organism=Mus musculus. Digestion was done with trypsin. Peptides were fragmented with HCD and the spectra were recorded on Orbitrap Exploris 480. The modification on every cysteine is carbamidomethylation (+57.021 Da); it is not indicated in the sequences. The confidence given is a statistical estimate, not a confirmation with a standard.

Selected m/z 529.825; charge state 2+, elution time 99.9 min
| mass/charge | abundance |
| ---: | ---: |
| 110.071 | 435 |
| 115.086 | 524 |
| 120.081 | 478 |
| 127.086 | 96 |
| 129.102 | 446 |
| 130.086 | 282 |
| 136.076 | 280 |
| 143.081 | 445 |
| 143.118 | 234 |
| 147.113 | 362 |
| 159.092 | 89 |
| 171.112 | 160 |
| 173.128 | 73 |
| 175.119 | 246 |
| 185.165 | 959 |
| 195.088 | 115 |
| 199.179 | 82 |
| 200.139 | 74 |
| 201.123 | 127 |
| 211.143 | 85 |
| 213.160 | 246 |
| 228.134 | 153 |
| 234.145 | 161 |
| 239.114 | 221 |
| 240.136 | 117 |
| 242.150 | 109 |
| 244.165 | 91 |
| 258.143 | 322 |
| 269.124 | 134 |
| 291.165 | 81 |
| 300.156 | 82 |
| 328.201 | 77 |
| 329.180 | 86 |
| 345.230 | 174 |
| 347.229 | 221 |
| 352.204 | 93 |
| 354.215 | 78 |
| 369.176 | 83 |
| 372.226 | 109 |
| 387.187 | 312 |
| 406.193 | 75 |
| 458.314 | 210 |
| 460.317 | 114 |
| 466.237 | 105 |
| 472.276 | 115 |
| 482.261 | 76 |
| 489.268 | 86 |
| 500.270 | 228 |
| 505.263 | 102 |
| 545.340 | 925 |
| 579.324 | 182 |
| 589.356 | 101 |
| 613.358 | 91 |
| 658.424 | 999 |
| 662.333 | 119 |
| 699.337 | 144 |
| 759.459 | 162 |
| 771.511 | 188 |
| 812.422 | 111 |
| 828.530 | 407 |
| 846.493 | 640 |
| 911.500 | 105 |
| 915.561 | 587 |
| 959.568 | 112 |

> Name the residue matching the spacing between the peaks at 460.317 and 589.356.
The two peaks differ by 129.039; this matches glutamate (E), residue mass 129.043.

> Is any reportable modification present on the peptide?
No, nothing to report.

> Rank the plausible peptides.
- VLSGLEILSK - 99%

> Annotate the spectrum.
129.102: y1-H2O, 130.086: y1-NH3, 147.113: y1, 185.165: a2, 213.160: b2, 234.145: y2, 240.136: internal LSG-H2O, 258.143: internal LSG, 300.156: internal GLE, 347.229: y3, 387.187: internal SGLE, 460.317: y4, 589.356: y5, 759.459: y7, 846.493: y8, 959.568: y9